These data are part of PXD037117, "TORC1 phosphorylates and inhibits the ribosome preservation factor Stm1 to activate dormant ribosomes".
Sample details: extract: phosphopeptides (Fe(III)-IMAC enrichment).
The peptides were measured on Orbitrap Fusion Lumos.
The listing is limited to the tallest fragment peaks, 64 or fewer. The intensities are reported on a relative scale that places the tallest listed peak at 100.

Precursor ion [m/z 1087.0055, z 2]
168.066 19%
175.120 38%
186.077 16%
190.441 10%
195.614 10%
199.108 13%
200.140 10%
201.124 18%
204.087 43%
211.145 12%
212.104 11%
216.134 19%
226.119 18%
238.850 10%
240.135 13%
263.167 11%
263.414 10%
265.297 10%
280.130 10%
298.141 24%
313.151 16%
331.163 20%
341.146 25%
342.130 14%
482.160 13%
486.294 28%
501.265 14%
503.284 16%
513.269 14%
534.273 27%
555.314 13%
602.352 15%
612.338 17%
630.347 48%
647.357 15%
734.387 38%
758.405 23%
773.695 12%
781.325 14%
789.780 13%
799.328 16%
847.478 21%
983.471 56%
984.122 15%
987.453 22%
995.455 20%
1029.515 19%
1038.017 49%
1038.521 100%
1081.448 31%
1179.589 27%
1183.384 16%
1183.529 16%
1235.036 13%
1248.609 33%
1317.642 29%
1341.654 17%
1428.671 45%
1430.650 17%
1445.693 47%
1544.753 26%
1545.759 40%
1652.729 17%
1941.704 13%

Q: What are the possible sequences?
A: SKDSLVQS[+79.9663]C[+57.0215]PGSLSLC[+57.0215]AGVK
Certainty: 0.98
Other possibilities: -

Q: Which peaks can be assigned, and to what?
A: 534.273 y5; 647.357 y6; 734.387 y7; 847.478 y8; 1248.609 y12; 216.134 b2; 331.163 b3; 630.347 b6; 758.405 b7; 1317.642 y13-H3PO4; 1445.693 y14-H3PO4; 1544.753 y15-H3PO4; 199.108 b2-NH3; 313.151 b3-H2O; 513.269 b5-H2O; 612.338 b6-H2O; 987.453 b9-H3PO4; 1341.654 b13-H3PO4; 1428.671 b14-H3PO4; 602.352 a6; 1038.017 parent-H3PO4²⁺; 555.314 internal PGSLSL; 1038.521 parent-H3PO4²⁺+i; 1545.759 y15-H3PO4+i

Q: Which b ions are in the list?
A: b2, b3, b6 and b7.

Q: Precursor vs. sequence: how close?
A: The m/z calculates to 1087.0051, so the error is +0.4 ppm.